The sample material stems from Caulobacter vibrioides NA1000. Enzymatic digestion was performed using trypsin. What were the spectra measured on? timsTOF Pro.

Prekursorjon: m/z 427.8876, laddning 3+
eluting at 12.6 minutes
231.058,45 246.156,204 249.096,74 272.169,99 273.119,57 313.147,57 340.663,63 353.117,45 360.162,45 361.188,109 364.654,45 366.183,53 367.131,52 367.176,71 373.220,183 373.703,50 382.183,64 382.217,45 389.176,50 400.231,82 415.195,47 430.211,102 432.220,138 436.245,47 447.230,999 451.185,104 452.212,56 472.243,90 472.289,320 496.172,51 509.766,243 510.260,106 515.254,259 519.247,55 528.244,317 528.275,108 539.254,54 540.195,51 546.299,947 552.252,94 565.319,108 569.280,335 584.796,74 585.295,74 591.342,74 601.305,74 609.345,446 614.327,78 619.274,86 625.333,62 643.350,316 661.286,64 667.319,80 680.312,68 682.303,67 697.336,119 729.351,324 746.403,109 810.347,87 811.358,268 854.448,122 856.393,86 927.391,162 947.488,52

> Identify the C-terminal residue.
R = arginine.

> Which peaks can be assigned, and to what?
246.156: y2 +AR; 361.188: y3 +D; 432.220: y4 +A; 569.280: y5 +H; 697.336: y6 +Q; 927.391: y8 +DD; 528.244: y9++ +K; 584.796: y10++ +L; 415.195: y4-NH3; 552.252: y5-NH3; 680.312: y6-NH3; 340.663: y6-NH3++; 519.247: y9-H2O++; 585.295: y10++ isotope

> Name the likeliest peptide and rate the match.
LLKDDQHADAR (0.99)

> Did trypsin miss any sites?
The enzyme failed to cut after K3, giving a count of 1.

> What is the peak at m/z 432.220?
m/z 432.220 corresponds to y4, i.e. the last 4 residues (ADAR), charge 1+.

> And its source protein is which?
Two-component receiver domain protein (CCNA_03395, A0A0H3CD58), residues 86 to 96.

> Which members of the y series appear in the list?
y2, y3, y4, y5, y6, y8, y9 and y10.